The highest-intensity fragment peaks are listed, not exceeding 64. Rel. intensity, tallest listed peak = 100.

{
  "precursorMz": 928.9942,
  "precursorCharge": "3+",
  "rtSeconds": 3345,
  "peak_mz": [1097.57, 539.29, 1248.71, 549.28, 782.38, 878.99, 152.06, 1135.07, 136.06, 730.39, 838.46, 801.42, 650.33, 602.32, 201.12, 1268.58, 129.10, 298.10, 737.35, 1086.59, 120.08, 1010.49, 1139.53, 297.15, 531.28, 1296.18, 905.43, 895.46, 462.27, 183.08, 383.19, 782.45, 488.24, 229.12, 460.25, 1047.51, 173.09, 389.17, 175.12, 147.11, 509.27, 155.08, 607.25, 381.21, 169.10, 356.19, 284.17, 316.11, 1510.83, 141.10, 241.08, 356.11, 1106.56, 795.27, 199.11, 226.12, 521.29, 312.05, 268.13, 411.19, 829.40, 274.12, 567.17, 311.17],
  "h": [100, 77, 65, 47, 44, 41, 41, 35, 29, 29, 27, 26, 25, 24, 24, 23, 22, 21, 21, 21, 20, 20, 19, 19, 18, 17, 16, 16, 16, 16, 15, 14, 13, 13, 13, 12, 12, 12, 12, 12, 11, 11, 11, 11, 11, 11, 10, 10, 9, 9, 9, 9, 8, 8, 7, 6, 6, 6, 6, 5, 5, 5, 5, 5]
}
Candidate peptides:
  EADIDS[Phospho]S[Phospho]DES[Phospho]DIEEDIDQPSAHK (prob. 0.85)
Modified residues: phosphorylation on S6, phosphorylation on S7 and phosphorylation on S10; Elemental formula: C102H160N27O58P3; Theoretical neutral mass: 2783.9613 Da; Matched intensity: 27%; Backbone bonds with an ion: 9 of 22; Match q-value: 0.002; Organism: Homo sapiens; Residues whose order the peaks leave open: E1-D3, I4-I12, D17-Q18, P19-A21
Assigned peaks: y1-H2O (129.10) | y1 (147.11) | a2 (173.09) | b2-H2O (183.08) | y2 (284.17) | b3-H2O (298.10) | b3 (316.11) | b4-H2O (411.19) | y5-H2O (521.29) | y5 (539.29) | y6-NH3 (650.33) | y7 (782.38) | y8 (895.46) | y9 (1010.49) | y10 (1139.53) | y11 (1268.58)

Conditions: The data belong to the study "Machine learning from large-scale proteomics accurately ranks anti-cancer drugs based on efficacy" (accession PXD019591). The sample originates from Homo sapiens. Conditions of this sample: material: cancer cell line. Enzymatic digestion was performed using trypsin. The peptides were measured on Q Exactive Plus.